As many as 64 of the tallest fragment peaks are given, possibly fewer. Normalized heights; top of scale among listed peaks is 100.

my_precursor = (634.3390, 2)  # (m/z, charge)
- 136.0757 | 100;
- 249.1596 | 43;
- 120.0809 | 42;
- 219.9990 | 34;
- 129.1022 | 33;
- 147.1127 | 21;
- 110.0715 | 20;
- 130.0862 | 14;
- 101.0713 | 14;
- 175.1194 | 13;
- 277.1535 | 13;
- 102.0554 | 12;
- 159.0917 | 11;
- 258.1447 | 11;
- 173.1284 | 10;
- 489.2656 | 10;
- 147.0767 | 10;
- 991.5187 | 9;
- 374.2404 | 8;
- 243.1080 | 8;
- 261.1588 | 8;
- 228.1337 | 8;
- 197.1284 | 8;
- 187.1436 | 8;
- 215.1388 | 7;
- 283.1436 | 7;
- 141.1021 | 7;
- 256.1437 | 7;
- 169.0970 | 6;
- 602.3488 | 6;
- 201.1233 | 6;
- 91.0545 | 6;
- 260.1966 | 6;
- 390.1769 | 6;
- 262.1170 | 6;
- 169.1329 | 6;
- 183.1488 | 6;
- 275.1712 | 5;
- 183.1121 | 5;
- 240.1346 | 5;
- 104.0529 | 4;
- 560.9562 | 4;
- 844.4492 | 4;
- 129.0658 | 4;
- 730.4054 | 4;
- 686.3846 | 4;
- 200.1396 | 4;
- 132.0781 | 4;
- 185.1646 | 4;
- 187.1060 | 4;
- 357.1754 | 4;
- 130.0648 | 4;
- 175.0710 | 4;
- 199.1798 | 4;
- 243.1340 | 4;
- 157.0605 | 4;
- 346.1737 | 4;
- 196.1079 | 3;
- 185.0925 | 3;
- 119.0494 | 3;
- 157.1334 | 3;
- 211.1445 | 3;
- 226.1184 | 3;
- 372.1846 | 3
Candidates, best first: {"LYFNQLDVQK": 0.99}
PTMs: none | Chemical formula: C59H90N14O17 | Calculated monoisotopic mass: 1266.6608 Da | Mass error: +2.1 ppm | Bonds covered: 8 of 9 | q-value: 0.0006 | From protein: AP-3 complex subunit mu, putative (PF3D7_1440700, Q8IL63) | Observed mass: 1266.663 Da
Explained peaks: 147.1127 [y1] | 275.1712 [y2] | 374.2404 [y3] | 489.2656 [y4] | 602.3488 [y5] | 730.4054 [y6] | 844.4492 [y7] | 991.5187 [y8] | 277.1535 [b2] | 129.1022 [y1-H2O] | 130.0862 [y1-NH3] | 258.1447 [y2-NH3] | 249.1596 [a2] | 200.1396 [internal-VQ-CO] | 228.1337 [internal-VQ] | 243.1080 [internal-NQ] | 262.1170 [internal-FN] | 357.1754 [internal-QLD] | 390.1769 [internal-FNQ] | 101.0713 [Q immonium] | 120.0809 [F immonium] | 136.0757 [Y immonium]

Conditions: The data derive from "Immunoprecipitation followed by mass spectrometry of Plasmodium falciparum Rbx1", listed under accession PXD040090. The analysed material came from Plasmodium falciparum 3D7. Conditions of this sample: genotype: episomal PfRbx1-myc expression; treatment: Myc-Trap immunoprecipitation; extract: anti-Myc immunoprecipitate eluate. The protease used was trypsin. MS instrument: Q Exactive HF | fragmentation: HCD.